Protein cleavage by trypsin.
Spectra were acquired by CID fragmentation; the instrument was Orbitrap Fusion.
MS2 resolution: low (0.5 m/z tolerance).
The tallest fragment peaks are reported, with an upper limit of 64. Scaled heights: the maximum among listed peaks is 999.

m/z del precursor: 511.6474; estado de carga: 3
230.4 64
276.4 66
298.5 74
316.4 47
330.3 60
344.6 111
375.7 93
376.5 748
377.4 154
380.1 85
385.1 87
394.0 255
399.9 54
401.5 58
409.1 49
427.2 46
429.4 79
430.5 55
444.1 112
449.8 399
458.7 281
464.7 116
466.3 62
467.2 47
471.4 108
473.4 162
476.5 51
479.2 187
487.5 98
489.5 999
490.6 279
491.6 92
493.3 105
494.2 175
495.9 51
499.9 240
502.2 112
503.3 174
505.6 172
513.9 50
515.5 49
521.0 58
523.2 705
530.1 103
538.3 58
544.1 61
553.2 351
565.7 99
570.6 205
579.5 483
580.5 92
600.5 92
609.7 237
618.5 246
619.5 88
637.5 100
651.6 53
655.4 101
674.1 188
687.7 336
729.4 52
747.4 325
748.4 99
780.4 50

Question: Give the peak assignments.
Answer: 376.5 (y1 +K(+229.16)) | 489.5 (y2 +L) | 618.5 (y3 +E) | 747.4 (y4 +E) | 553.2 (y5^2 +K(+229.16)) | 609.7 (y6^2 +L) | 674.1 (y7^2 +E) | 316.4 (b3 +VSE) | 429.4 (b4 +L) | 394.0 (b5^2 +K(+229.16)) | 458.7 (b6^2 +E) | 523.2 (b7^2 +E) | 579.5 (b8^2 +L) | 471.4 (y2-18) | 570.6 (b8-18^2) | 600.5 (y3-18 or y6-18^2) | 377.4 (y1 M+1) | 490.6 (y2 M+1) | 619.5 (y3 M+1) | 748.4 (y4 M+1)

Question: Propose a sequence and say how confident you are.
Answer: VSELK(+229.16)EELK(+229.16)
Reliability: high

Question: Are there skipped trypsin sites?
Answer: Yes, 1; the enzyme did not cut after K5.

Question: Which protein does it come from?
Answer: Heterogeneous nuclear ribonucleoprotein U (Hnrnpu, Q8VEK3), residues 13 to 21.